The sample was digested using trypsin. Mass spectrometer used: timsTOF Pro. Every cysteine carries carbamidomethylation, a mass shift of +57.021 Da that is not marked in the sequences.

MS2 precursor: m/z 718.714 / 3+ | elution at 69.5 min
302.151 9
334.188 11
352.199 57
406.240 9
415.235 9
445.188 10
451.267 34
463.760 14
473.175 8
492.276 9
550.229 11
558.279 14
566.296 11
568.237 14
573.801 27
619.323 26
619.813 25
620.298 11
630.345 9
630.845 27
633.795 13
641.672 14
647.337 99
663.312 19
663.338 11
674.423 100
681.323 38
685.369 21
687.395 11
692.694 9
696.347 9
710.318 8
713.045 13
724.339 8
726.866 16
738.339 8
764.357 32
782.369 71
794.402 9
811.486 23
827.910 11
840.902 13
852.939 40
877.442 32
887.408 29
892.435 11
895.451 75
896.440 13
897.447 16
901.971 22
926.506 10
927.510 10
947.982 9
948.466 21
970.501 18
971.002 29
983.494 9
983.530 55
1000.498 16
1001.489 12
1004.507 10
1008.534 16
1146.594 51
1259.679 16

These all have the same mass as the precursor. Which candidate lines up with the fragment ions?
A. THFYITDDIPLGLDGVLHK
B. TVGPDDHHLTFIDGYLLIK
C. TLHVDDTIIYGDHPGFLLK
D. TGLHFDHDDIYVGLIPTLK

C
Match counts for b and y ions: 1 for A, 2 for B, 22 for C and 3 for D.

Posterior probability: 0.99
Identified fragments: {"674.423": "y6", "647.337": "y17^3", "895.451": "b8", "782.369": "b7", "352.199": "b3", "983.530": "y9", "1146.594": "y10", "681.323": "b6", "451.267": "b4", "764.357": "b7-H2O", "877.442": "b8-H2O", "971.002": "y17^2 M+1", "573.801": "y10^2", "811.486": "y7", "901.971": "y16^2", "663.312": "b6-H2O", "970.501": "y17^2", "1259.679": "y11", "1008.534": "b9", "463.760": "y8^2", "713.045": "p-NH3^3", "334.188": "b3-H2O", "566.296": "b5", "927.510": "y8 M+1", "926.506": "y8", "1004.507": "b18^2", "492.276": "y9^2", "630.345": "y11^2", "415.235": "internal-PGFL", "947.982": "b17^2", "302.151": "internal-PGF", "406.240": "y7^2", "473.175": "internal-YGDH"}